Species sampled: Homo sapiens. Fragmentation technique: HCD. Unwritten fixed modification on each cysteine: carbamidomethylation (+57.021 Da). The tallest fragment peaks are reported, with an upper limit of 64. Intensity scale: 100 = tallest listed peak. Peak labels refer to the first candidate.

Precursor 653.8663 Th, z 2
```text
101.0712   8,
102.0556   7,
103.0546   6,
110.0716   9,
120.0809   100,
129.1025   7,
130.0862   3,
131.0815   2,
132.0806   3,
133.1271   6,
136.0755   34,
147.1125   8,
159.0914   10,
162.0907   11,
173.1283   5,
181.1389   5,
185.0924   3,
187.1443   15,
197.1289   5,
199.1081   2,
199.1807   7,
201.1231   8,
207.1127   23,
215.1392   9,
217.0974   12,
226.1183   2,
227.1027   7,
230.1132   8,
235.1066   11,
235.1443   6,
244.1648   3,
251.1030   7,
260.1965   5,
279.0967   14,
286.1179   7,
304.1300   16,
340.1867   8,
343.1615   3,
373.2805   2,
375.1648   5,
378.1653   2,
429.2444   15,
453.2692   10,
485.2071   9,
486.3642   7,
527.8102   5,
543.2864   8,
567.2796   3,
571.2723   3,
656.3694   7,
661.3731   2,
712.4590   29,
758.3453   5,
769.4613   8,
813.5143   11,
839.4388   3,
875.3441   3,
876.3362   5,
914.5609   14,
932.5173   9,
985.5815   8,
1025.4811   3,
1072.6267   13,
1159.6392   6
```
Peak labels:
y1 +K 147.1125
y2 +L 260.1965
y3 +L 373.2805
y4 +L 486.3642
y6 +PE 712.4590
y7 +T 813.5143
y8 +T 914.5609
y9 +A 985.5815
y10 +S 1072.6267
y11 +S 1159.6392
b2 +FS 235.1066
y1-H2O 129.1025
y1-NH3 130.0862
y10-H2O++ 527.8102
b2-H2O 217.0974
b3-H2O 304.1300
b4-H2O 375.1648
a2 207.1127
TP internal 199.1081
PE internal 227.1027
PEL internal 340.1867
PELL internal 453.2692
Imm-E 102.0556
Imm-F 120.0809
Interpretation: FSSATTPELLLK
Assignment confidence: 99%
Molecular formula: C60H99N13O19
Monoisotopic mass: 1305.7180 Da
Error: +0.0 ppm
Matched intensity: 53%
From protein: Cytoplasmic dynein 1 heavy chain 1 (DYNC1H1, Q14204)
Location: 2622-2633
Species: Homo sapiens
Order taken from the database: P7-E8